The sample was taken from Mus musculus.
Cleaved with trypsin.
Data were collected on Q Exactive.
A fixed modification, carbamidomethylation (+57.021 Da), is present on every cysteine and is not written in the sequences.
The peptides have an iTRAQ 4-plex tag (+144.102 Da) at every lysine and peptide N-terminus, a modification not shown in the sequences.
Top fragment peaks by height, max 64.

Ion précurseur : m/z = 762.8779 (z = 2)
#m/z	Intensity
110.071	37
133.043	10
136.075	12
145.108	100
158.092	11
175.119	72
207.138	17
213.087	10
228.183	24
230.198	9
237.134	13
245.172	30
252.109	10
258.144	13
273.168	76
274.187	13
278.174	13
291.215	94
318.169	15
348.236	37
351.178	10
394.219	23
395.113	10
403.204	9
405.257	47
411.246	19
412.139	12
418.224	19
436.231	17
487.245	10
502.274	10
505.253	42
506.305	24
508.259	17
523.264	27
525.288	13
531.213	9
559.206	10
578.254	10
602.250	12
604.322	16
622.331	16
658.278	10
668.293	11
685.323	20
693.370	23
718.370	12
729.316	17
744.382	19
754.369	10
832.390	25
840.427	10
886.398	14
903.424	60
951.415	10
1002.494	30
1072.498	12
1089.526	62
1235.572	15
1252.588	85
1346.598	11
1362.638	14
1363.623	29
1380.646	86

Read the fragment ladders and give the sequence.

From precursor m/z 762.8779 and charge 2+, the neutral mass comes to 1523.741 Da.

The y ladder begins at 19.018 (water plus a proton) and is read from the C-terminus:
y1 175.119: +156.101 = R
y2 274.187: +99.068 = V
y3 411.246: +137.059 = H
y4 525.288: +114.042 = N
y5 685.323: +160.035 = C(+57.02)
y6 832.390: +147.067 = F
y7 903.424: +71.034 = A
y8 1002.494: +99.070 = V
y9 1089.526: +87.032 = S
y10 1252.588: +163.062 = Y
Step from the last y ion to MH+: 272.16 = Q with the terminal +144.10

Reading the b ions from the N-terminus, with a proton (1.007) as the start:
b1 273.168: +272.161 = Q with the terminal +144.10
b2 436.231: +163.063 = Y
b3 523.264: +87.033 = S
b4 622.331: +99.067 = V
b5 693.370: +71.039 = A

Matched to QYSVAFCNHVR, 1523.743 Da calc.

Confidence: 0.99
Peak annotations: imm. H = 110.07; imm. C(cam) = 133.04; imm. Y = 136.08; intact tag = 145.11; y1-17 = 158.09; y1 = 175.12; internal-HV = 237.13; a1 = 245.17; internal-NH = 252.11; internal-SVA = 258.14; b1 = 273.17; y2 = 274.19; internal-NHV = 351.18; y3-17 = 394.22; y3 = 411.25; internal-CNH = 412.14; b2-18 = 418.22; b2 = 436.23; b3-18 = 505.25; y4-17 = 508.26; b3 = 523.26; y4 = 525.29; internal-FCNH = 559.21; b4-18 = 604.32; b4 = 622.33; y5-17 = 668.29; y5 = 685.32; b5 = 693.37; p-17^2 = 754.37; y6 = 832.39; y7-17 = 886.40; y7 = 903.42; y8 = 1002.49; y9-17 = 1072.50; y9 = 1089.53; y10-17 = 1235.57; y10 = 1252.59